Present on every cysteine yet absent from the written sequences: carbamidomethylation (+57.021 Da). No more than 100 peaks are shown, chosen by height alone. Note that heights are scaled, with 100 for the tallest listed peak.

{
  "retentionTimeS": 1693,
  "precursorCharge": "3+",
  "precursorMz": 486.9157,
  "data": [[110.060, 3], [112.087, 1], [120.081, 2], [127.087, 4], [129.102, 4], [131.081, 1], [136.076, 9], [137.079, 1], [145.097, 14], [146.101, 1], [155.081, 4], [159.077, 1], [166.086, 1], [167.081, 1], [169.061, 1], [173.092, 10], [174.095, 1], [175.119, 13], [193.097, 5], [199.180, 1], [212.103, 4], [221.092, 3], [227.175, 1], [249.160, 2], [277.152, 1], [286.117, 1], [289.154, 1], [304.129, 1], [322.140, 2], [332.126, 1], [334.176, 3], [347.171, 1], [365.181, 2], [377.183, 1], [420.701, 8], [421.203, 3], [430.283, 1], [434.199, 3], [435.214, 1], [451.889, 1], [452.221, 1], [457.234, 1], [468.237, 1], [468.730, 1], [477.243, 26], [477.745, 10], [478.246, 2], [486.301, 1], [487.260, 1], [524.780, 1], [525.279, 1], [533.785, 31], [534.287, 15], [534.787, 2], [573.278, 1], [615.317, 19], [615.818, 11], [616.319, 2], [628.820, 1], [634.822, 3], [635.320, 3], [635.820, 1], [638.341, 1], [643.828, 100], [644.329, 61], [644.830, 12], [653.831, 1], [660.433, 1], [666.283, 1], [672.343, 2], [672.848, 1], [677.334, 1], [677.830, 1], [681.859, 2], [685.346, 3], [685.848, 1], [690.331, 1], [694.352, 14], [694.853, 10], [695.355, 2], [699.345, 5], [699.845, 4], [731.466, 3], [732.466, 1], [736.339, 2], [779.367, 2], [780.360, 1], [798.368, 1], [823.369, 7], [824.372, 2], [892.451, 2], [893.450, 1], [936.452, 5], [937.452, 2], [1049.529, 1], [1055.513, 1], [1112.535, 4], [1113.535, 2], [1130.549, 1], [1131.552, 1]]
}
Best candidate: ATGYILSYRGSDR
Reliability: 99%
Formula: C63H99N19O21; Theoretical neutral mass: 1457.7263 Da; Bonds covered: 8 of 12; Precursor neutral mass: 1457.725 Da
Peak identities: imm. R-17 = 112.087; internal-TG-28 = 131.081; imm. Y = 136.076; imm. Y 13C = 137.079; a2 = 145.097; a2 13C = 146.101; b2-18 = 155.081; internal-TG = 159.077; b2 = 173.092; b2 13C = 174.095; y1 = 175.119; internal-GY-28 = 193.097; internal-IL-28 = 199.180; b3-18 = 212.103; internal-GY = 221.092; internal-IL = 227.175; internal-YI-28 = 249.160; internal-YI = 277.152; internal-TGY-18 = 304.129; internal-TGY = 322.140; internal-GYI = 334.176; y7(2+) = 420.701; y7(2+) 13C = 421.203; y4 = 434.199; y8-18(2+) = 468.237; y8-17(2+) = 468.730; y8(2+) = 477.243; y8(2+) 13C = 477.745; y8(2+) 13C2 = 478.246; y9-18(2+) = 524.780; y9-18(2+) 13C = 525.279; y9(2+) = 533.785; y9(2+) 13C = 534.287; y9(2+) 13C2 = 534.787; y5-17 = 573.278; y10(2+) = 615.317; y10(2+) 13C = 615.818; y10(2+) 13C2 = 616.319; y11-18(2+) = 634.822; y11-18(2+) 13C = 635.320; y11-18(2+) 13C2 = 635.820; y11(2+) = 643.828; y11(2+) 13C = 644.329; y11(2+) 13C2 = 644.830; y12-18(2+) = 685.346; y12-18(2+) 13C = 685.848; y12(2+) = 694.352; y12(2+) 13C = 694.853; y12(2+) 13C2 = 695.355; y6-17 = 736.339; y7-17 = 823.369; y7-17 13C = 824.372; y8-17 = 936.452; y8-17 13C = 937.452; y9-17 = 1049.529

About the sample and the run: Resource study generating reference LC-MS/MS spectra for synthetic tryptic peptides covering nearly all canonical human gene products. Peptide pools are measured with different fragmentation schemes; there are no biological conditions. Fragmentation mode: HCD. The peptides are synthetic standards.